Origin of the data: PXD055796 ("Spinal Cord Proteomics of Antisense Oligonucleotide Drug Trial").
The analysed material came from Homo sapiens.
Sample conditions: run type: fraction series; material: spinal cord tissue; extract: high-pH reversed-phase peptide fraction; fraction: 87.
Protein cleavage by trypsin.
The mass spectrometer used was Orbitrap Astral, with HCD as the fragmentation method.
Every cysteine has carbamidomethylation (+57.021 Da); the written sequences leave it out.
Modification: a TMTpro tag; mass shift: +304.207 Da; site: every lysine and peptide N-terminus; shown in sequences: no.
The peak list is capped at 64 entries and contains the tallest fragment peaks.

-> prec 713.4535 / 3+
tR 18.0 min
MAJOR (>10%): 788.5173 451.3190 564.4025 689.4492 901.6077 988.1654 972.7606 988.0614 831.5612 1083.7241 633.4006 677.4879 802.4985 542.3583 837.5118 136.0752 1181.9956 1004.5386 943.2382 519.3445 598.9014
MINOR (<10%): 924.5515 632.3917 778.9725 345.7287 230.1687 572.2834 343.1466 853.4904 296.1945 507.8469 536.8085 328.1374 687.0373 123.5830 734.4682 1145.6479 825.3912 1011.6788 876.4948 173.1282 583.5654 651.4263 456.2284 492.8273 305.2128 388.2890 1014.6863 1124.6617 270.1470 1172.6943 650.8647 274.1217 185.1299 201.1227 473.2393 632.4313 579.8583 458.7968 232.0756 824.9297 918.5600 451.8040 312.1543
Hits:
* TLLGVILSISCLLK [0.99]
Modifications: only the fixed ones
Molecular formula: C86[13C]14H178N18[15N]4O25S
Explained intensity: 45%
Backbone bonds with an ion: 11 of 13
Source protein: Ubiquitin conjugation factor E4 A (UBE4A, Q14139)
Order taken from the database: T1-L2, S8-I9
Ions assigned: int(LS-CO) = 173.1282, int(LS) = 201.1227, int(CL) = 274.1217, cleaved tag = 305.2128, y1 = 451.3190, b2 = 519.3445, y2 = 564.4025, b3 = 632.4313, y3 = 677.4879, b4 = 689.4492, b5 = 788.5173, y4 = 837.5118, b6 = 901.6077, y5 = 924.5515, b7 = 1014.6863, y7 = 1124.6617